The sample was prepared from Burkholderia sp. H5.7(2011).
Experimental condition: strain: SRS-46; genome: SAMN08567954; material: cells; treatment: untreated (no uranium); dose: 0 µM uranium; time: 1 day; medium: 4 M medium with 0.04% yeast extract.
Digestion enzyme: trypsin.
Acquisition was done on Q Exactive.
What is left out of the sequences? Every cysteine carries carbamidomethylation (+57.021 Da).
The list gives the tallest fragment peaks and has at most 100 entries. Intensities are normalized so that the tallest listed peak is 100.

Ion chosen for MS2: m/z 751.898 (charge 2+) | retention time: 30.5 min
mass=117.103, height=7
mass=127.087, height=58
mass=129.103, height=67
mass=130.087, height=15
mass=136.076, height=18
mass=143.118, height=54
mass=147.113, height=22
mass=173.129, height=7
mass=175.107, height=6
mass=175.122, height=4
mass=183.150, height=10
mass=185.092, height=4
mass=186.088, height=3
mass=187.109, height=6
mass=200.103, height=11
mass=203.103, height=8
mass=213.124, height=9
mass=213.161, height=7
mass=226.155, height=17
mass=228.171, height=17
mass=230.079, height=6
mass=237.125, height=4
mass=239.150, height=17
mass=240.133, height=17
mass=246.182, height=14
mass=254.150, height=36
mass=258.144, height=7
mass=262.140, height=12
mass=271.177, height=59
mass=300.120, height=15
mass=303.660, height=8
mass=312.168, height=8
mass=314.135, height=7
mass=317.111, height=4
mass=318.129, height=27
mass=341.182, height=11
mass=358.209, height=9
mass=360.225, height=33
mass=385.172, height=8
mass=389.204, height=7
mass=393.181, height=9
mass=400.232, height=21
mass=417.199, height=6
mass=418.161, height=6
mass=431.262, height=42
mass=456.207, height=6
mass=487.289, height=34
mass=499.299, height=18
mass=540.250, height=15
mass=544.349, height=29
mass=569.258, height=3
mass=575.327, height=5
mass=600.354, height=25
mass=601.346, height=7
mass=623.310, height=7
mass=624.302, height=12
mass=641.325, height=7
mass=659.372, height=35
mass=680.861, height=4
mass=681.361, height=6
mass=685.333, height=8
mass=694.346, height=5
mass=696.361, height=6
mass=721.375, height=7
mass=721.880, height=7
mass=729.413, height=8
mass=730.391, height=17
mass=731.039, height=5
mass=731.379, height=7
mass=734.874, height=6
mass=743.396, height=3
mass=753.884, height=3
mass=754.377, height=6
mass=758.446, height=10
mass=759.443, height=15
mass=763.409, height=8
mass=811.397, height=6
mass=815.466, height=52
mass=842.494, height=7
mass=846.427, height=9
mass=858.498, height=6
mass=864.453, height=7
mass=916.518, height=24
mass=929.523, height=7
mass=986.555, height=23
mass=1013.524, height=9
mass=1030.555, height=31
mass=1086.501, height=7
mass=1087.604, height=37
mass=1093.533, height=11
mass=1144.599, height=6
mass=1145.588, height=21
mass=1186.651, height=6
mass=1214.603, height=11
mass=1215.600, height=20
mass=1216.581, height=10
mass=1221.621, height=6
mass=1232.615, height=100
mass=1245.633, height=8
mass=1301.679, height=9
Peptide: VK[Carbamyl]SDNTGVDIANVK
Chance of being right: 0.85
Modifications: carbamylation on K2
Formula: C62H107N19O24
Theoretical neutral mass: 1501.7736 Da
Matched intensity: 47%
Bond coverage: 12 of 13
Stretches of unproven order: V1-K2
Peaks accounted for: y(1)-H2O 129.103, y(1)-NH3 130.087, y(1) 147.113, y(2)-H2O 228.171, int. TGV-H2O 240.133, y(2) 246.182, b(2)-NH3 254.150, int. TGV 258.144, b(2) 271.177, int. SDN 317.111, b(3)-NH3 341.182, b(3) 358.209, y(3) 360.225, int. SDNT 418.161, y(4) 431.262, b(4)-NH3 456.207, y(5) 544.349, y(6) 659.372, y(7) 758.446, y(8) 815.466, y(9) 916.518, y(10)-NH3 1013.524, y(10) 1030.555, y(11) 1145.588, y(12)-H2O 1214.603, y(12)-NH3 1215.600, y(12) 1232.615